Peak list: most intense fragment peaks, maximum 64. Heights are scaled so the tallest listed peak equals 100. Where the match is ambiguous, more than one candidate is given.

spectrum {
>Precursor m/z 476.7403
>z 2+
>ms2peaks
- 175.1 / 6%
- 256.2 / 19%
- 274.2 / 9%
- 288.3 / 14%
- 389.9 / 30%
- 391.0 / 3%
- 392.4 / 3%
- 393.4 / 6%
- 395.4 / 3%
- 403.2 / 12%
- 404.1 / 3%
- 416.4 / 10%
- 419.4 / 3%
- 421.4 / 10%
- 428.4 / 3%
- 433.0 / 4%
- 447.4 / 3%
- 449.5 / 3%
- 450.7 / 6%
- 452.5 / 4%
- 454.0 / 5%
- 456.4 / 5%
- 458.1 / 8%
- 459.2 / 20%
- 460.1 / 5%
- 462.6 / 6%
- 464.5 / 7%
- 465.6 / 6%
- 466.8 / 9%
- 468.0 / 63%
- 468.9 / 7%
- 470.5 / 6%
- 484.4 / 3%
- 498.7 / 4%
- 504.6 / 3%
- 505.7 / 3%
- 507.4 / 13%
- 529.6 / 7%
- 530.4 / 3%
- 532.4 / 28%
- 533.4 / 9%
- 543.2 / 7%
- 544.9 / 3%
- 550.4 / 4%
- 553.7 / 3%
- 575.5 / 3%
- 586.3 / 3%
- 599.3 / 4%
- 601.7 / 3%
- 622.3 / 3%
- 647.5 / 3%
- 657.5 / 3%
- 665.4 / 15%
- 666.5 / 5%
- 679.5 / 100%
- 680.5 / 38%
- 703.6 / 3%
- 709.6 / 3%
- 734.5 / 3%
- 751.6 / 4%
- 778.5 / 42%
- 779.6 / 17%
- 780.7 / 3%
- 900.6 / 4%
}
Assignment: SSVFEDIR
Estimated probability: 99%
Precursor error: -0.1 ppm
Matched intensity: 63%
Backbone bonds with an ion: 5 of 7
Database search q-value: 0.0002
Taxon: Selaginella moellendorffii
Order not shown by the fragments: I7-R8
Assigned peaks:
y2: 288.3
y4: 532.4
y5: 679.5
y6: 778.5
y6²⁺: 389.9
b3: 274.2
b4: 421.4
b5: 550.4
b6: 665.4
b3-H2O: 256.2
b6-H2O: 647.5
a4: 393.4
precursor-H2O²⁺: 468.0
y4+i: 533.4
b6+i: 666.5
y5+i: 680.5
y6+i: 779.6

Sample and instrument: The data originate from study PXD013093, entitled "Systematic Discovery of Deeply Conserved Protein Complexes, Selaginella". Organism(s): Selaginella moellendorffii. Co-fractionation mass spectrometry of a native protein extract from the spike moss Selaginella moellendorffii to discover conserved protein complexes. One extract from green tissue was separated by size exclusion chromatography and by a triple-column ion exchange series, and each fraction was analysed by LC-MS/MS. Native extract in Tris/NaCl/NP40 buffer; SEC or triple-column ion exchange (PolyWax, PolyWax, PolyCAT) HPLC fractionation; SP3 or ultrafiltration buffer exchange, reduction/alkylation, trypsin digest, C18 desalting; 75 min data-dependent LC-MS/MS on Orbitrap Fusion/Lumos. Conditions of this sample: run type: fraction series; material: green tissue; extract: native protein extract, size exclusion chromatography; fraction: SEC fraction 06. Protein digestion was performed with trypsin. Acquisition was done on Orbitrap Fusion Lumos. The fragment scans are low resolution (about ±0.5 m/z).